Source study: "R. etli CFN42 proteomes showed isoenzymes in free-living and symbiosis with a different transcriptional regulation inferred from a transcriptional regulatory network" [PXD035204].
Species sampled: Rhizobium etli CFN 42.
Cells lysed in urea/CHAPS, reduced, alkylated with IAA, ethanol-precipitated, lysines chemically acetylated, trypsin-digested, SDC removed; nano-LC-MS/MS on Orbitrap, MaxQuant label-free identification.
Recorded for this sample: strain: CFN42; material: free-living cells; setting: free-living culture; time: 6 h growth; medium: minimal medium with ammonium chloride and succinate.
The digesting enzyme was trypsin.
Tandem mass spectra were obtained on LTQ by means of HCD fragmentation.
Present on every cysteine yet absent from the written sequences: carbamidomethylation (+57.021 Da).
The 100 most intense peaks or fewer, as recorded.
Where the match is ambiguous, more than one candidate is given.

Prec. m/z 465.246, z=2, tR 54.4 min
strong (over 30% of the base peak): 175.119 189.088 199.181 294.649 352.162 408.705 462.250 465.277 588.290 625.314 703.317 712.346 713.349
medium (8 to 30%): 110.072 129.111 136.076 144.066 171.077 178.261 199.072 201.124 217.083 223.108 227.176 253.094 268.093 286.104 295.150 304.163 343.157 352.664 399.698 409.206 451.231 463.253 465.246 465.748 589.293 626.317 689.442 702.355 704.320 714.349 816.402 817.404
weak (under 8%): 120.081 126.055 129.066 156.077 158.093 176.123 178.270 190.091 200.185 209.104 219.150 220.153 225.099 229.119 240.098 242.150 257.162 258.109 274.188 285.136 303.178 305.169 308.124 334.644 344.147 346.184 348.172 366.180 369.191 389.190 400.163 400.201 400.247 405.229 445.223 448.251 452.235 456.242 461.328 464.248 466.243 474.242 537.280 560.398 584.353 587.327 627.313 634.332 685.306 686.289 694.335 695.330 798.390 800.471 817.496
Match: LLDHFER
Confidence in the match: very strong
Lower-ranked matches: none close
Chemical formula: C42H64N12O12
Matched intensity: 46%
Protein: DEAD-box ATP-dependent RNA helicase RhpA (rhlE1, Q2K7Z1)
Stretches of unproven order: none
Identified fragments:
* 110.072 = Imm-H
* 120.081 = Imm-F
* 158.093 = y1-NH3
* 175.119 = y1
* 176.123 = y1+i
* 199.181 = a2
* 200.185 = a2+i
* 201.124 = int. LD-CO
* 225.099 = int. DH-CO
* 227.176 = b2
* 229.119 = int. LD
* 253.094 = int. DH
* 285.136 = int. HF
* 294.649 = y4²⁺
* 295.150 = y4²⁺+i
* 304.163 = y2
* 343.157 = y5-H2O²⁺
* 352.162 = y5²⁺
* 352.664 = y5²⁺+i
* 366.180 = int. LDH
* 399.698 = y6-H2O²⁺
* 400.163 = int. DHF
* 400.201 = y6-H2O²⁺+i
* 408.705 = y6²⁺
* 409.206 = y6²⁺+i
* 451.231 = y3
* 452.235 = y3+i
* 456.242 = parent-H2O²⁺
* 465.246 = parent²⁺
* 465.748 = parent²⁺+i
* 588.290 = y4
* 589.293 = y4+i
* 685.306 = y5-H2O
* 686.289 = y5-NH3
* 703.317 = y5
* 704.320 = y5+i
* 798.390 = y6-H2O
* 816.402 = y6
* 817.404 = y6+i
Apparently also in the isolation window: DTSYGMVR (2+, m/z 464.71): b2 217.083, y2 274.188, y3 405.229, y4 462.250, y5 625.314, y6 712.346